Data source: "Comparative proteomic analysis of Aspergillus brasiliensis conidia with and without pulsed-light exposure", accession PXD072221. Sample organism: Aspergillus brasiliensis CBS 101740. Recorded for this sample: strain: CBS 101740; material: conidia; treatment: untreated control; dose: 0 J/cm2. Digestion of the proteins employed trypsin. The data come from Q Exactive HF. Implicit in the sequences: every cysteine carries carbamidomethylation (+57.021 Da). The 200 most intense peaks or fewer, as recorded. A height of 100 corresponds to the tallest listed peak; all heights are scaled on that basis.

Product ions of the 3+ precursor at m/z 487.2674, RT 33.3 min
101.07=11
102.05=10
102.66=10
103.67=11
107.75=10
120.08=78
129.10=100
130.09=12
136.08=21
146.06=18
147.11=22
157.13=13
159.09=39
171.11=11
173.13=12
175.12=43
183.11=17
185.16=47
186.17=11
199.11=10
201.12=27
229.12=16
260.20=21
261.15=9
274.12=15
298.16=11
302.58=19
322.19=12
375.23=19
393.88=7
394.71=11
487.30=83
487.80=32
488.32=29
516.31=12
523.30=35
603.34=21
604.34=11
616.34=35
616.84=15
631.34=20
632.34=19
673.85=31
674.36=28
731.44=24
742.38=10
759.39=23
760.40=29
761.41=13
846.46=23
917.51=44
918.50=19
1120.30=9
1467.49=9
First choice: IDWKADKDLTVR
Probability: 0.99
Elemental formula: C65H106N18O20; Calculated mass: 1458.7831 Da; Error: -1.9 ppm; Intensity explained: 33%; Bonds covered: 9 of 11; Protein match: Nucleosome assembly protein (ASPBRDRAFT_659363, A0A1L9UAT6); Neutral mass: 1458.780 Da; Stretches of unproven order: D8-L9, T10-V11
Identified fragments:
159.09,immonium W
175.12,y1
201.12,a2
229.12,b2
375.23,y3
523.30,y9^2
603.34,y5
604.34,y5 isotope
616.34,y10^2
616.84,y10^2 isotope
673.85,y11^2
674.36,y11^2 isotope
731.44,y6
846.46,y7
917.51,y8